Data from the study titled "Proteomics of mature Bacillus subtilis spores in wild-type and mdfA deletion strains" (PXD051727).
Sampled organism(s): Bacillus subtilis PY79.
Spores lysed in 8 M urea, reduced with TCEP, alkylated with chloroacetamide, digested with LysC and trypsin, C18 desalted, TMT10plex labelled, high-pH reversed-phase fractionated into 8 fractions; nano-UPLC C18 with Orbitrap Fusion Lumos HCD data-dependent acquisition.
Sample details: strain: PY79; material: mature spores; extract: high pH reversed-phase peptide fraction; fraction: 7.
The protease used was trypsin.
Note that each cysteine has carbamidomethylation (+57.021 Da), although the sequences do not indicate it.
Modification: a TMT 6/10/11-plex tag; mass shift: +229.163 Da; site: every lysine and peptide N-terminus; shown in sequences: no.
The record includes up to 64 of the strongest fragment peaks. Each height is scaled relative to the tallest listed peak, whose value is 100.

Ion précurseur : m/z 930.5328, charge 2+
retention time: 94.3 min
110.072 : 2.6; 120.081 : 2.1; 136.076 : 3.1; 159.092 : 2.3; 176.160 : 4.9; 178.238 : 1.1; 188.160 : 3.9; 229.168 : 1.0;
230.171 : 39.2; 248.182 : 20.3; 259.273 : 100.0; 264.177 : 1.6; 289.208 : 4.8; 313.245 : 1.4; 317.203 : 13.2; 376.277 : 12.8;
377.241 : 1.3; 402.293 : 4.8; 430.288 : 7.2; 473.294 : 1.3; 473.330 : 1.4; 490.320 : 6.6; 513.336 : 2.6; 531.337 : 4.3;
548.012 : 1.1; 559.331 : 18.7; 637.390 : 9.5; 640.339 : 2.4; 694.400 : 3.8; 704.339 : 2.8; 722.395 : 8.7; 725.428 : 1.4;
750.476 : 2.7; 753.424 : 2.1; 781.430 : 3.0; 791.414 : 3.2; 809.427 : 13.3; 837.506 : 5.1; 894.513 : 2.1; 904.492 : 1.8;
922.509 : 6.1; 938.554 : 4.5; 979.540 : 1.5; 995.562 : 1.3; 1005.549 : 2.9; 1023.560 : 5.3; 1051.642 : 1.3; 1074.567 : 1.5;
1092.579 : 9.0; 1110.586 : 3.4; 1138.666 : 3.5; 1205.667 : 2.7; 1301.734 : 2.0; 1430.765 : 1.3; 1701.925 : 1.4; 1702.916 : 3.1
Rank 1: SIEYSLTSIFNK
ID confidence: 0.99
PTMs: only the fixed ones
Calculated monoisotopic mass: 1859.0446 Da
Precursor error: +3.5 ppm
Matched intensity: 57%
Bonds covered: 11 of 11
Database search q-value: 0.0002
Protein: Transcriptional regulatory protein ComA (comA, P14204)
Location: 184-195
Species: Bacillus subtilis
Interpreted peaks:
| m/z | ion |
|---|---|
| 376.277 | y1 |
| 490.320 | y2 |
| 637.390 | y3 |
| 750.476 | y4 |
| 837.506 | y5 |
| 938.554 | y6 |
| 1051.642 | y7 |
| 1138.666 | y8 |
| 1301.734 | y9 |
| 1430.765 | y10 |
| 317.203 | b1 |
| 430.288 | b2 |
| 559.331 | b3 |
| 722.395 | b4 |
| 809.427 | b5 |
| 922.509 | b6 |
| 1023.560 | b7 |
| 1110.586 | b8 |
| 473.294 | y2-NH3 |
| 791.414 | b5-H2O |
| 1005.549 | b7-H2O |
| 1092.579 | b8-H2O |
| 1205.667 | b9-H2O |
| 289.208 | a1 |
| 402.293 | a2 |
| 531.337 | a3 |
| 694.400 | a4 |
| 781.430 | a5 |
| 894.513 | a6 |
| 995.562 | a7 |
| 120.081 | immonium F |
| 136.076 | immonium Y |
| 230.171 | cleaved tag |